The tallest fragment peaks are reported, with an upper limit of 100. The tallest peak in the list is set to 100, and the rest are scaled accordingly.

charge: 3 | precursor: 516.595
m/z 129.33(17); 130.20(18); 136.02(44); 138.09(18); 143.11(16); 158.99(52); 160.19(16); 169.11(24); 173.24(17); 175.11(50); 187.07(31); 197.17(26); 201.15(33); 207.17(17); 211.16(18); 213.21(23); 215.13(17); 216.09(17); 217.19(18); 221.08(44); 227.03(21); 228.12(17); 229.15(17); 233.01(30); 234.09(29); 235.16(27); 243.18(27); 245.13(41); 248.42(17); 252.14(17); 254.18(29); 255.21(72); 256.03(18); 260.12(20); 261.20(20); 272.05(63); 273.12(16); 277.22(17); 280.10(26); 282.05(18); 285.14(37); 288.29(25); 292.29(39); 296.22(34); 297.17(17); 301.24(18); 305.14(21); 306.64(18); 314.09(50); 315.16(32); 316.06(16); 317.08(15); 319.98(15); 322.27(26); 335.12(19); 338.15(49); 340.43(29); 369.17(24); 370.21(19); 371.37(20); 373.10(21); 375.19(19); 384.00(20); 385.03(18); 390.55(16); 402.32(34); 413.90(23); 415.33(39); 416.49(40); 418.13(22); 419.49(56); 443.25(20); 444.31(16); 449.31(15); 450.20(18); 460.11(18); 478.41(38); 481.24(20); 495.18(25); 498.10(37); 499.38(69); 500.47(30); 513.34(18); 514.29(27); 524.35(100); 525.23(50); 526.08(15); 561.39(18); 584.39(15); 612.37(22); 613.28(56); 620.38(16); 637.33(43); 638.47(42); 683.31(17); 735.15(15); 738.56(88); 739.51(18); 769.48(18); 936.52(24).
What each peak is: immonium Y at 136.02, immonium W at 158.99, y1 at 175.11, a2 at 207.17, y2 at 338.15, y6^2+ at 419.49, b4-H2O at 495.18, b5-H3PO4 at 514.29, y3 at 524.35, b5 at 612.37, y4 at 637.33, y5 at 738.56, y5 iso1 at 739.51, y7 at 936.52
Plausible peptides:
  AYT[+79.9663]PVVVTLWYR (confidence 95%)
Molecular formula: C72H107N16O20P | Monoisotopic mass: 1546.7585 Da | Share of listed intensity explained: 22% | Protein: Cyclin-dependent kinase 11B (Cdk11b, P24788) | Protein positions: 582-593 | Taxon: Mus musculus | Order not shown by the fragments: A1-V5

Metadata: In terms of species, the sample is from Mus musculus. The instrument was Orbitrap Fusion Lumos. Low-resolution MS/MS; allow 0.5 m/z on fragment masses.